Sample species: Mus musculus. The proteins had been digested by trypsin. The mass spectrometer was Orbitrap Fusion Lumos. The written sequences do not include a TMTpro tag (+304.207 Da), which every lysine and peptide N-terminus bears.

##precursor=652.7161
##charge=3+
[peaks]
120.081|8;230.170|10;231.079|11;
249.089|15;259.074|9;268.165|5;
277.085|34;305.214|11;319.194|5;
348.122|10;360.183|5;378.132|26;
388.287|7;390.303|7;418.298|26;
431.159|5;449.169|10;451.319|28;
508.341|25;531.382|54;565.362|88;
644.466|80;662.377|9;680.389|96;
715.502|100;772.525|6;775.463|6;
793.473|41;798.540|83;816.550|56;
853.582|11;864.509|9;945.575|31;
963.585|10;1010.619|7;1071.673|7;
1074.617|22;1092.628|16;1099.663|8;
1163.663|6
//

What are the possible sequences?
1. LLLATM(+15.99)EALN(+0.98)GGK 99%

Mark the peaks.
715.502 b4, 680.389 y4, 565.362 y3, 798.540 b5-H2O, 644.466 b3, 816.550 b5, 531.382 b2, 793.473 y5, 277.085 internal-M(+15.99)E, 945.575 b6-H2O, 451.319 y1, 378.132 internal-TM(+15.99)E, 418.298 b1, 508.341 y2, 1074.617 b7-H2O, 1092.628 b7, 249.089 internal-TM(+15.99), 305.214 whole tag, 231.079 internal-TM(+15.99)-H2O, 963.585 b6, 449.169 internal-ATM(+15.99)E, 348.122 internal-M(+15.99)EA, 259.074 internal-M(+15.99)E-H2O, 864.509 y6, 662.377 y4-H2O, 1099.663 b8-CH4SO, 390.303 a1, 1163.663 b8

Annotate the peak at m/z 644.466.
m/z 644.466 is due to b3, that is, the first 3 residues (LLL), charge 1+.

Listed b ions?
b1, b2, b3, b4, b5, b6, b7 and b8.